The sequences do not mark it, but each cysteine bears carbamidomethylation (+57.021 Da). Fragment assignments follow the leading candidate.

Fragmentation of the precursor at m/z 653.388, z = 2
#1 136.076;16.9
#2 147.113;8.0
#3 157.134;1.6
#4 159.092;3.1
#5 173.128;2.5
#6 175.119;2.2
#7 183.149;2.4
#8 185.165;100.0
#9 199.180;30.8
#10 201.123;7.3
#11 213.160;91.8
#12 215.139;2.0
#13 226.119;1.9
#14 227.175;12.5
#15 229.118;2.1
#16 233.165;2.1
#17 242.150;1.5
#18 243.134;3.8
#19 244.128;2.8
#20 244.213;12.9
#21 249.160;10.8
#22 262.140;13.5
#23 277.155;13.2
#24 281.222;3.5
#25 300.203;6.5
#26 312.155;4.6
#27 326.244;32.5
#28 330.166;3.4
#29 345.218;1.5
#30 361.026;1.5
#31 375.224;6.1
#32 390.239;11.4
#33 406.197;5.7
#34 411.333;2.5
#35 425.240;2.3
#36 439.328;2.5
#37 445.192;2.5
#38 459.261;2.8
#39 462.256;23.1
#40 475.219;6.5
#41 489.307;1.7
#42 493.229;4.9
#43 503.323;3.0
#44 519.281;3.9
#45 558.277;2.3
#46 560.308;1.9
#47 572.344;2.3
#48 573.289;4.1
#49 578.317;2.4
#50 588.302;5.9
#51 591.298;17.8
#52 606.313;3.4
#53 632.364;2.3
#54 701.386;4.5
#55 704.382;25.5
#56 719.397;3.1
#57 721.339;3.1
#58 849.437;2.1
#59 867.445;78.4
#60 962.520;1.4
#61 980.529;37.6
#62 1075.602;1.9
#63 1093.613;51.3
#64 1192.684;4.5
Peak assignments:
m/z 136.076: imm(Y)
m/z 147.113: y1
m/z 173.128: internal-SI-CO
m/z 185.165: a2
m/z 199.180: internal-LI-CO
m/z 201.123: internal-SI
m/z 213.160: b2
m/z 215.139: internal-LE-CO
m/z 227.175: internal-LI
m/z 229.118: internal-ID
m/z 243.134: internal-LE
m/z 244.128: y2-H2O
m/z 249.160: internal-IY-CO
m/z 262.140: y2
m/z 277.155: internal-IY
m/z 312.155: internal-LES-H2O
m/z 326.244: b3
m/z 330.166: internal-LES
m/z 375.224: y3
m/z 390.239: internal-LIY
m/z 406.197: internal-YLE
m/z 411.333: a4
m/z 439.328: b4
m/z 445.192: internal-ESID
m/z 462.256: y4
m/z 489.307: internal-VLIY
m/z 493.229: internal-YLES
m/z 503.323: internal-LIYL
m/z 519.281: internal-IYLE
m/z 573.289: y5-H2O
m/z 591.298: y5
m/z 704.382: y6
m/z 849.437: y7-H2O
m/z 867.445: y7
m/z 962.520: y8-H2O
m/z 980.529: y8
m/z 1075.602: y9-H2O
m/z 1093.613: y9
m/z 1192.684: y10
Leading candidate: LVLIYLESIDK
Match confidence: 99%
Mods: none
Share of listed intensity explained: 89%
Bond coverage: 10 of 10
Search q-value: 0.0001
Observed mass: 1304.761 Da
Order not shown by the fragments: none

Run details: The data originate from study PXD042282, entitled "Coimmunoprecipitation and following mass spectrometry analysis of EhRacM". Biological source: Entamoeba histolytica HM-1:IMSS. Sample conditions: strain: HM-1:IMSS; material: trophozoites; genotype: empty vector (pEhEx-HA mock); treatment: DSP crosslinking; medium: BIS medium; extract: anti-HA co-immunoprecipitation eluate. Proteins were subjected to digestion with trypsin. Source instrument: Orbitrap Fusion Lumos.